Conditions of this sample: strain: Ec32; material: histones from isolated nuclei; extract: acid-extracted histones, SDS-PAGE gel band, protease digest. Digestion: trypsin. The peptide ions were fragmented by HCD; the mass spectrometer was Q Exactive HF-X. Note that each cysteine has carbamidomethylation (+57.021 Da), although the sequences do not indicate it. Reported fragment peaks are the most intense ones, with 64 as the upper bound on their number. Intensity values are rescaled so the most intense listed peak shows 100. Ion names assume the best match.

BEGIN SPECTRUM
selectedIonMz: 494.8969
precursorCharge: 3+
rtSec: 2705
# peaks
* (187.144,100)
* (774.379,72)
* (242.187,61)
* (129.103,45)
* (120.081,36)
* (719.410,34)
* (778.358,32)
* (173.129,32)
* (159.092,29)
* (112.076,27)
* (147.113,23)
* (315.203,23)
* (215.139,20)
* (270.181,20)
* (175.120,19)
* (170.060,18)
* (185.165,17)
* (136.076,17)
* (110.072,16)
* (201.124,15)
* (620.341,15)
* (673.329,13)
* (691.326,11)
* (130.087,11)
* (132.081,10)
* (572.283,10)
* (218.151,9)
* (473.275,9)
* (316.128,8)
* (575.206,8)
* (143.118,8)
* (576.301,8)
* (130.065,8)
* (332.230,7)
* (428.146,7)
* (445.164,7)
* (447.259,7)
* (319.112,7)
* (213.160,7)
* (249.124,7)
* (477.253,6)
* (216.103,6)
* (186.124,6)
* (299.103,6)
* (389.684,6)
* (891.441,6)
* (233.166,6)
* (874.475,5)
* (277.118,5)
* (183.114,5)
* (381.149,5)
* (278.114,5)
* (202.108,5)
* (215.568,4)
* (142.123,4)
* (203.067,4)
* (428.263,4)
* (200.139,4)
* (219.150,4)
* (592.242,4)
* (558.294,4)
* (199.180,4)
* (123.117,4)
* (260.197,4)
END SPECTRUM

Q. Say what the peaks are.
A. 147.113 [y1+] | 332.230 [y3+] | 447.259 [y4+] | 576.301 [y5+] | 691.326 [y6+] | 778.358 [y7+] | 389.684 [y7++] | 891.441 [y8+] | 316.128 [b2+] | 592.242 [b4+] | 129.103 [y1-H2O+] | 130.087 [y1-NH3+] | 315.203 [y3-NH3+] | 558.294 [y5-H2O+] | 120.081 [immonium F] | 159.092 [immonium W]

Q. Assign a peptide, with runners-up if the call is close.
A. WEEFISDEDGKK - 0.99

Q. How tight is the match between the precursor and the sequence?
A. The error is +1.0 ppm, given a calculated m/z of 494.8964.